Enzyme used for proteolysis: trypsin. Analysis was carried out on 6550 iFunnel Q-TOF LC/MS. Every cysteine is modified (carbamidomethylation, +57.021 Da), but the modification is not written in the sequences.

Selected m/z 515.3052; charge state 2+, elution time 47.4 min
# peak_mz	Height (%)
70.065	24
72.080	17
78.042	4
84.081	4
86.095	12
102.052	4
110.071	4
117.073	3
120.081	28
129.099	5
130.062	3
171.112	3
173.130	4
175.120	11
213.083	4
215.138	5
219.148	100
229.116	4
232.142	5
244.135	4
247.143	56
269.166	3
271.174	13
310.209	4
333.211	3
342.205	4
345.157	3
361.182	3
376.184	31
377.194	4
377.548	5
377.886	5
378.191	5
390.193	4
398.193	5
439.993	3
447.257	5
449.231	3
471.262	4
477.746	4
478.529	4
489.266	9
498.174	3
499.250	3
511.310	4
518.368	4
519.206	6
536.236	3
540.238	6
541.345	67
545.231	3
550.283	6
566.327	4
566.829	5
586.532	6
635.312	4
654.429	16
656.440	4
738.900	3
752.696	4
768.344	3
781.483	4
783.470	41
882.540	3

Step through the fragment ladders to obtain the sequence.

The precursor m/z of 515.3052 at charge 2+ translates to a neutral mass of 1028.596 Da.

For the y series, read from the C-terminus and start from water plus a proton (19.018):
y1 175.120: +156.102 = R
y2 232.142: +57.022 = G
y(n) 541.345: +309.203 = an unread stretch
y(n) 654.429: +113.084 = L/I
y(n) 783.470: +129.041 = E
y(n) 882.540: +99.070 = V
Subtract the last y ion from the whole peptide (MH+): 147.06 = F

Beginning at a proton (1.007), read the b ions from the N-terminus:
b2 247.143: +246.136 = a gap (could be F + V, in either order)
b3 376.184: +129.041 = E
b4 489.266: +113.082 = L/I

That gives FVEL(309.203 Da)GR; these steps do not settle the rest. I and L are not distinguished.

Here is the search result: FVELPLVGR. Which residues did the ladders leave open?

309.203 = PLV (calculated 309.205)
The whole peptide comes to 1028.602 Da, against 1028.596 measured.

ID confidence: almost certain, 99%
Explained peaks: 219.148 -> a2, 541.345 -> y5, 247.143 -> b2, 783.470 -> y7, 376.184 -> b3, 120.081 -> immonium F, 70.065 -> immonium P, 72.080 -> immonium V, 654.429 -> y6, 271.174 -> y5 2+, 86.095 -> immonium L/I, 175.120 -> y1, 489.266 -> b4, 232.142 -> y2, 229.116 -> VE internal, 471.262 -> b4-H2O, 882.540 -> y8